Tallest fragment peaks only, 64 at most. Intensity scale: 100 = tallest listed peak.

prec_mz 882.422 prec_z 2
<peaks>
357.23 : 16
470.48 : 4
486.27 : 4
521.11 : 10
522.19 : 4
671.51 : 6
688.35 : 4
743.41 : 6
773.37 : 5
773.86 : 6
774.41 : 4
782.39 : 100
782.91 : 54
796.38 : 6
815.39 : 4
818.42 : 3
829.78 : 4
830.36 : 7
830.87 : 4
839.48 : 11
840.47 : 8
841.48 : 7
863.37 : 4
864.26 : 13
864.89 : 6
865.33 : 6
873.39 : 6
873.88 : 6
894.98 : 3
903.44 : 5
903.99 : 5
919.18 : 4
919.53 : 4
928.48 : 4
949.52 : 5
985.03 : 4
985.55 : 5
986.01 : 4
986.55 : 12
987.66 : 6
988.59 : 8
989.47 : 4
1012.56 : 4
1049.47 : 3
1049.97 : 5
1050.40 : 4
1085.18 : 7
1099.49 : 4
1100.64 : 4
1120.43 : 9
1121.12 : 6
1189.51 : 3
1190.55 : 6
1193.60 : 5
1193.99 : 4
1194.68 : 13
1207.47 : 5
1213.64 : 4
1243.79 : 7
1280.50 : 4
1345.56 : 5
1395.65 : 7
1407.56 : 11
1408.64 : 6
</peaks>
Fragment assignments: y3 357.23, y4 470.48, y6 671.51, y7 818.42, y8 949.52, y10 1193.60, y11 1280.50, y12 1395.65, y14^2+ 782.39, b8 815.39, b11 1207.47, b13 1407.56, b9-H2O 928.48, b11-H2O 1189.51, b11-NH3 1190.55, b13 isotope 1408.64
Potential peptides: {"SLPADSDEMFNSLPLK": "99%"}
Modifications: none
Formula: C77H122N18O27S
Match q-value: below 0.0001
Source protein: DUF4200 domain-containing protein (AB1Y20_016760, A0AB34I8U0)
Location: 447-462
Observed mass: 1762.829 Da

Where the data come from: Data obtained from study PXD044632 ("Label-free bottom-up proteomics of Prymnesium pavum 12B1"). Sample from Prymnesium parvum. Experimental condition: strain: 12B1; material: lyophilized cell pellet; extract: tryptic peptides (urea/SDS lysate). Protein digestion was performed with trypsin. The instrument was Orbitrap Fusion, and the fragmentation method was CID. Fragment tolerance: 0.5 m/z.